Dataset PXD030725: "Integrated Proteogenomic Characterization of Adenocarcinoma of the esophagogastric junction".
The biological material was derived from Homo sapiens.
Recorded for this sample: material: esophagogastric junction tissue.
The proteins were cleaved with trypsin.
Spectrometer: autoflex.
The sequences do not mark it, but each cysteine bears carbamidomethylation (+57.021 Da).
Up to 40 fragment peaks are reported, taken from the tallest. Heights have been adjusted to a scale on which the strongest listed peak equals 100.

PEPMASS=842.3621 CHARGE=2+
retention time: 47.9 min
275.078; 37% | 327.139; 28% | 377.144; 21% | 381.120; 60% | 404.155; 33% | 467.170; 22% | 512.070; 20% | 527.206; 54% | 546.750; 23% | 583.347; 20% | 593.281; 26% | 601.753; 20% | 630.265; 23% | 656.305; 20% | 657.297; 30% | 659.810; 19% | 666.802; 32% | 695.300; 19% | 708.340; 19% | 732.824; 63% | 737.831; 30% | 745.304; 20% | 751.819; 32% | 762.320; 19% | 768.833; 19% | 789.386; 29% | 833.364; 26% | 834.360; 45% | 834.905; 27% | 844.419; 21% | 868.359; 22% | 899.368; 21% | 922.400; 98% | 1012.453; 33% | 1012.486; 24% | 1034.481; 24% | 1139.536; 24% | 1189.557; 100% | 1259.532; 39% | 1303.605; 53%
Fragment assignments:
int. CN 275.078
b3 381.120
int. CSVG 404.155
y10(2+) 546.750
b11(2+) 630.265
b7-NH3 745.304
b14(2+) 751.819
b7 762.320
parent-H2O(2+) 833.364
b8 899.368
y8 922.400
b9 1012.453
y11 1189.557
b11 1259.532
y12 1303.605
Assignment: GYCNPGIHLCSVGSY
Assignment confidence: 0.99
Next best: -
PTMs: only the fixed ones
Mass error: -5.0 ppm
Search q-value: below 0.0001
Order not shown by the fragments: G1-C3, G6-I7, C10-S11, V12-S14